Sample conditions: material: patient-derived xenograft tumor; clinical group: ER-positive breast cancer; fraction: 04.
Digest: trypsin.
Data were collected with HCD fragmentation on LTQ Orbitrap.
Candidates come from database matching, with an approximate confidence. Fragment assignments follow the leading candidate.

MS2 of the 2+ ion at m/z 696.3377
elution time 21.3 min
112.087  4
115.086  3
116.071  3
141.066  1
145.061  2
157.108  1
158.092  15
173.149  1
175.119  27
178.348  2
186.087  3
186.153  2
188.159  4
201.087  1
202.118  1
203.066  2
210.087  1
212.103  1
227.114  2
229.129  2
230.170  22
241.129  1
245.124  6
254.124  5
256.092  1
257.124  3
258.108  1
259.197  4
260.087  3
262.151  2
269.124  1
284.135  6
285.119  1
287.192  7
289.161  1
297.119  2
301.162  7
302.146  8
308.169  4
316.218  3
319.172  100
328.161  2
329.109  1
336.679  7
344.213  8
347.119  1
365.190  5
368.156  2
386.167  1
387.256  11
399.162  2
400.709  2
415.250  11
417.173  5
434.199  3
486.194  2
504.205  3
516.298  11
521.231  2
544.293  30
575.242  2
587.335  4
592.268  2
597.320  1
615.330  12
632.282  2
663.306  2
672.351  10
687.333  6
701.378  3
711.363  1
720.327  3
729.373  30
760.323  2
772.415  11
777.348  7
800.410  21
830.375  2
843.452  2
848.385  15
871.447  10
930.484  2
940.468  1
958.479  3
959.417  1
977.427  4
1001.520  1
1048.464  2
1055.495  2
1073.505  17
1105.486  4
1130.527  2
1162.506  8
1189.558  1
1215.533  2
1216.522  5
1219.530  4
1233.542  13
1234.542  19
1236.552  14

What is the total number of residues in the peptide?
Its length is 14 residues.

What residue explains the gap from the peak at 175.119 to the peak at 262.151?
Observed 87.032, residue mass 87.032, matched to serine (S).

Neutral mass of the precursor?
Evaluating 2 × (m/z − 1.00728) gives 1390.661 Da.

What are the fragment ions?
y1 (175.119), y2 (262.151), y3 (319.172), y4 (434.199), y5 (521.231), y6 (592.268), y7 (663.306), y8 (720.327), y9 (777.348), y10 (848.385), y11 (977.427), y12 (1048.464), y13 (1105.486), b1 (287.192), b2 (344.213), b3 (415.250), b4 (544.293), b5 (615.330), b6 (672.351), b7 (729.373), b8 (800.410), b9 (871.447), b10 (958.479), b11 (1073.505), b12 (1130.527), y1-H2O (157.108), y1-NH3 (158.092), y2-NH3 (245.124), y3-H2O (301.162), y3-NH3 (302.146), y4-NH3 (417.173), y5-NH3 (504.205), y6-NH3 (575.242), y9-NH3 (760.323), y10-H2O (830.375), y11-H2O (959.417), b5-H2O (597.320), b7-H2O (711.363), b10-H2O (940.468), b11-H2O (1055.495), a1 (259.197), a2 (316.218), a3 (387.256), a4 (516.298), a5 (587.335), a7 (701.378), a8 (772.415), a9 (843.452), a10 (930.484), p-H2O++ (687.333), int(GS) (145.061), int(AGG) (186.087), int(AE) (201.087), int(SD) (203.066), int(AGGA) (257.124), int(GAE) (258.108), int(SDG) (260.087), int(SDGS) (347.119), imm R-NH3 (112.087), whole tag (230.170)

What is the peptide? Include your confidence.
(+229.16)-GGAEAGGAASDGSR, almost certain

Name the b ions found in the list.
b1, b2, b3, b4, b5, b6, b7, b8, b9, b10, b11 and b12.

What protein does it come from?
Junction-mediating and -regulatory protein (JMY, Q8N9B5, Homo sapiens), residues 66 to 79.

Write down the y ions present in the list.
y1, y2, y3, y4, y5, y6, y7, y8, y9, y10, y11, y12 and y13.